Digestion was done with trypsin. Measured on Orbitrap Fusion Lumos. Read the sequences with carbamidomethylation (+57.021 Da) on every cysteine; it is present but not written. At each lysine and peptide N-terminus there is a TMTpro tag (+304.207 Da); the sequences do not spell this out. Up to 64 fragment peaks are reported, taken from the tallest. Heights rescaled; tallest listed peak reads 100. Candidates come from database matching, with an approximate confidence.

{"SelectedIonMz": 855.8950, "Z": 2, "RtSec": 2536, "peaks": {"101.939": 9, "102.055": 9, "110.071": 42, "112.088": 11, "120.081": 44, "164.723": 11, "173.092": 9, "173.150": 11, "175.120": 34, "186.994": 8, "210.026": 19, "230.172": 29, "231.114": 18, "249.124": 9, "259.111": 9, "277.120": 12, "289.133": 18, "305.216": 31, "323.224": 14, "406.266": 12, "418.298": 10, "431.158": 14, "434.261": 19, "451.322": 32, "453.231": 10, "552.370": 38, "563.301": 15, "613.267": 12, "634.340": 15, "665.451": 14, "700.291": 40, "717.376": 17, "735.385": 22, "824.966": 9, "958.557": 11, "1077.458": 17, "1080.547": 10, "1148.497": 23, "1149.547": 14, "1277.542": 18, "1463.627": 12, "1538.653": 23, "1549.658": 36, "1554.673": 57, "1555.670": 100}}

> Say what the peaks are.
175.120 y1 +R, 453.231 y3 +FM, 613.267 y4 +C, 700.291 y5 +S, 1077.458 y8 +TFE, 1148.497 y9 +A, 1277.542 y10 +E, 434.261 b1 +E, 563.301 b2 +E, 634.340 b3 +A, 735.385 b4 +T, 289.133 y2-NH3, 717.376 b4-H2O, 406.266 a1, 102.055 imm(E), 112.088 imm(R-NH3), 120.081 imm(F), 305.216 cleaved tag

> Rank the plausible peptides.
EEATFESCFMR
Est. probability: 0.99

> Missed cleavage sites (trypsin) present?
No.